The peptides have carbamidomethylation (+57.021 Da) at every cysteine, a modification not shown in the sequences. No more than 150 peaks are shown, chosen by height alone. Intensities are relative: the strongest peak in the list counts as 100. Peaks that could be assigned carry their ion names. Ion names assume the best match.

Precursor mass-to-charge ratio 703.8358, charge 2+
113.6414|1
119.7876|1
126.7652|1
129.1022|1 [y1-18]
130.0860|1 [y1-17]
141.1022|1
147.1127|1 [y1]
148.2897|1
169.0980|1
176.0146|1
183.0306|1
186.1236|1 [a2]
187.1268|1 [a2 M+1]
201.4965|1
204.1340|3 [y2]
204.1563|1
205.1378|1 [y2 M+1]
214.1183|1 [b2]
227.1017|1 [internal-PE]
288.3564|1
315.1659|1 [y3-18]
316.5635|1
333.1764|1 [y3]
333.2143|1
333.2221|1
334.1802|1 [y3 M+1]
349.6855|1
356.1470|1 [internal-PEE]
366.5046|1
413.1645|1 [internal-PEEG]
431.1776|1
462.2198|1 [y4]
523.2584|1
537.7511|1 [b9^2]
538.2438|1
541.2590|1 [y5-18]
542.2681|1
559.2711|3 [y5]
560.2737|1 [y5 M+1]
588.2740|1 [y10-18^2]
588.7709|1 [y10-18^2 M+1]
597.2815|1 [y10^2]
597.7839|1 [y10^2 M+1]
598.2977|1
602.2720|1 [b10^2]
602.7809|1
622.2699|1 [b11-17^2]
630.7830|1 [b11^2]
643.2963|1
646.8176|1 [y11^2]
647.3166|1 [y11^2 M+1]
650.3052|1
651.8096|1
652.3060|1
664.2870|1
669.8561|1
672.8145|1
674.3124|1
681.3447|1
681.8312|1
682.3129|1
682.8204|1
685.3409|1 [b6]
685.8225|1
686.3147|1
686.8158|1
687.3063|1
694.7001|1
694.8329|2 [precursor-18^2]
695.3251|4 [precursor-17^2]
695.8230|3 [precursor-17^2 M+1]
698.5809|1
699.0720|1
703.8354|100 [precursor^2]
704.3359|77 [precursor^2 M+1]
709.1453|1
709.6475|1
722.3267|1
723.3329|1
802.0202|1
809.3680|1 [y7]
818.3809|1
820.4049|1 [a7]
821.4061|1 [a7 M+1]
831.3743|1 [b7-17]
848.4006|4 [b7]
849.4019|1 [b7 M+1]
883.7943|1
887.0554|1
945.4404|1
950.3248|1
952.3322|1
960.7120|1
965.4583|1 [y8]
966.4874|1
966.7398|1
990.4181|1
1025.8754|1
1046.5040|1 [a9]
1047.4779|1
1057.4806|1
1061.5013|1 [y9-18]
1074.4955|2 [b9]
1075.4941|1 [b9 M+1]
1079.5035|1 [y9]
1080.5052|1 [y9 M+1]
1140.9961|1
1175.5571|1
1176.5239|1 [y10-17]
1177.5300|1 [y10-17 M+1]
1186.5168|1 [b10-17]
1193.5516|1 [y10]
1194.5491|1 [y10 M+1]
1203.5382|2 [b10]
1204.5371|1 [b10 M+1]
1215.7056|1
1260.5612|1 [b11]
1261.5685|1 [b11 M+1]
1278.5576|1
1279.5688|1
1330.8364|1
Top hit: NVNNRSYPEEGK (prob. 0.99)
Elemental formula: C58H91N19O22 | Precursor mass error: -1.1 ppm | Intensity explained: 96% | Bond coverage: 11 of 11 | Observed mass: 1405.657 Da

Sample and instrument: Recorded for this sample: run type: standard. Fragmented by HCD. These are synthetic peptides, not a digest.